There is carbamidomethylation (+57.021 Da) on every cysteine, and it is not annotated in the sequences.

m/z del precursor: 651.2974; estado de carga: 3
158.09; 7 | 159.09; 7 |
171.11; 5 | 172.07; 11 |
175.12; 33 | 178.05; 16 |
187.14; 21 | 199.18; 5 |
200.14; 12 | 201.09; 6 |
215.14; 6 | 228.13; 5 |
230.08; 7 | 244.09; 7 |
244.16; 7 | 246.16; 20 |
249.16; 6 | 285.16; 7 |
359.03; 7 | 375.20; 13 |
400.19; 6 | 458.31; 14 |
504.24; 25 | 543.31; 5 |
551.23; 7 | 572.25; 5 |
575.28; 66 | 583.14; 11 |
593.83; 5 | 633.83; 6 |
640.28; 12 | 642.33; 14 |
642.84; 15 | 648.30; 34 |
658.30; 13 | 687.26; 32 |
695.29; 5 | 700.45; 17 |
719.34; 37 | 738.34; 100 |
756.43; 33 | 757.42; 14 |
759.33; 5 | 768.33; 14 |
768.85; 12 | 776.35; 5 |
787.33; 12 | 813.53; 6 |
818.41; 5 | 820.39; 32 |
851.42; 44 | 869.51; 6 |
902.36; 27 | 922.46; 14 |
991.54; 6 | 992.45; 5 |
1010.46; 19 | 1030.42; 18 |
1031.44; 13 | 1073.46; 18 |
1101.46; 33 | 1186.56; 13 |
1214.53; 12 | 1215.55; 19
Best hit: EDRWAEDQALYAEEAR
Probability correct: 0.99
Mods: none
Mass error: -0.2 ppm
Intensity explained: 49%
Cleavages seen: 12 of 15
Source protein: Synemin (Synm, Q70IV5)
Position in protein: 50-65
Organism: Mus musculus
Measured neutral mass: 1950.870 Da
Ion assignments: 175.12 is y1; 246.16 is y2; 375.20 is y3; 504.24 is y4; 575.28 is y5; 738.34 is y6; 851.42 is y7; 922.46 is y8; 776.35 is y13^2; 658.30 is b5; 787.33 is b6; 902.36 is b7; 1030.42 is b8; 1101.46 is b9; 551.23 is b9^2; 1214.53 is b10; 158.09 is y1-NH3; 640.28 is b5-H2O; 1073.46 is a9; 201.09 is internal AE; 244.09 is internal DQ; 159.09 is immonium W

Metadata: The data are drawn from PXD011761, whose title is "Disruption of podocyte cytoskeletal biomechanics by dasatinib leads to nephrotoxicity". Taxon: Mus musculus. Experimental condition: strain: conditionally immortalized mouse podocyte line; material: differentiated podocytes (cultured cells); treatment: dasatinib; dose: 2 µM; time: 1 h treatment; extract: phosphotyrosine immunoprecipitation, in-gel trypsin digest. Digestion: trypsin. Spectra from Q Exactive.